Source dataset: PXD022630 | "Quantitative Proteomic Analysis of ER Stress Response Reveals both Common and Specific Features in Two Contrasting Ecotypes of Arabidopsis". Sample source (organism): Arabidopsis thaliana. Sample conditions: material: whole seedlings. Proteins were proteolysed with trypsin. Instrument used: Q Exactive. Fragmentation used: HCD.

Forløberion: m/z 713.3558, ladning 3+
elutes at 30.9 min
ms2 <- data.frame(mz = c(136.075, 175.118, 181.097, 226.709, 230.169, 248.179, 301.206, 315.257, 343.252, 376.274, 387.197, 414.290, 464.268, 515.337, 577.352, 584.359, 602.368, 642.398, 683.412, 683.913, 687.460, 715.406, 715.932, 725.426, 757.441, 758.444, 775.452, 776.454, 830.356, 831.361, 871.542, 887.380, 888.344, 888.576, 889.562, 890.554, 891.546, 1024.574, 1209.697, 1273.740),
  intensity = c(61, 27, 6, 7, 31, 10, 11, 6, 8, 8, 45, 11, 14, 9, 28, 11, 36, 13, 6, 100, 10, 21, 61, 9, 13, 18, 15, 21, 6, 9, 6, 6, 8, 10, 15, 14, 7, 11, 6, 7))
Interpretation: [TMT6plex]-AYLPTLYAEGPSGSDPDR
Confidence in the match: good
Molecular formula: C92[13C]4H145N22[15N]O32; Theoretical neutral mass: 2137.0531 Da; Mass error: -3.5 ppm; Matched intensity: 35%; Bonds covered: 8 of 17; Precursor neutral mass: 2137.046 Da; Order taken from the database: P4-T5, L6-E9, P11-D15, P16-D17
Fragment assignments: 136.075 is imm(Y); 175.118 is y1; 230.169 is tag ion; 301.206 is b1; 387.197 is y3; 464.268 is b2; 577.352 is b3; 757.441 is b5-18; 775.452 is b5; 830.356 is y8; 887.380 is y9